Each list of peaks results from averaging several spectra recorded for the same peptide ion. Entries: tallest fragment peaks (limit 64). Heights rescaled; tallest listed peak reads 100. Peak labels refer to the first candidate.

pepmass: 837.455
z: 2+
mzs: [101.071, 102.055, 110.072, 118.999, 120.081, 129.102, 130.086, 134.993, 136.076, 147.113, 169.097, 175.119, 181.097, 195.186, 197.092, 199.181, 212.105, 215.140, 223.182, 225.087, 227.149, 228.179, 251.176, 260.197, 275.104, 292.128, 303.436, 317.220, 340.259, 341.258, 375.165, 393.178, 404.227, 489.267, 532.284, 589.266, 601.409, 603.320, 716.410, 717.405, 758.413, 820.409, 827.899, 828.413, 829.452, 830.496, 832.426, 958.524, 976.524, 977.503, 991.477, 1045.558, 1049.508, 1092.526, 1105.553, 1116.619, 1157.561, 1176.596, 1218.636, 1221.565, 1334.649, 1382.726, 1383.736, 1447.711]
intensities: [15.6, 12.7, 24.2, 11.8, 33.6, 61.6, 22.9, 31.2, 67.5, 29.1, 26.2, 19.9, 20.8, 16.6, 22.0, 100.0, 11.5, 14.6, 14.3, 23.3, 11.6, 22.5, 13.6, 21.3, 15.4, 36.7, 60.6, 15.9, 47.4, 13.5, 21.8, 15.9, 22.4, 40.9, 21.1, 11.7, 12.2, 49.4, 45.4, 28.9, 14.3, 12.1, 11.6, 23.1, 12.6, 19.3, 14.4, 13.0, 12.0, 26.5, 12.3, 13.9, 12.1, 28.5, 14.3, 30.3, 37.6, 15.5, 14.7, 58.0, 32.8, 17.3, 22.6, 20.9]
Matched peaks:
ion	m/z
y1 +K	147.11
y2 +I	260.20
y3 +G	317.22
y5 +GD	489.27
y9	977.50
y10 +D	1092.53
y11 +E	1221.57
y12 +I	1334.65
b3 +ILL	340.26
y1-H2O	129.10
y1-NH3	130.09
y11-CH4SO	1157.56
y13-CH4SO	1383.74
a2	199.18
imm E	102.06
b3 M+1	341.26
Proposed peptides:
1) ILLIEDDM(ox)LIGDGIK: 0.99
Mods: oxidation on M8
Elemental formula: C74H128N16O25S
Theoretical neutral mass: 1672.8957 Da
Share of listed intensity explained: 36%
Bonds covered: 8 of 14
Source protein: Transcriptional regulatory protein QseB (qseB, P52076)
Protein positions: 3-17

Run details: Biological source: Escherichia coli. Fragmented by HCD.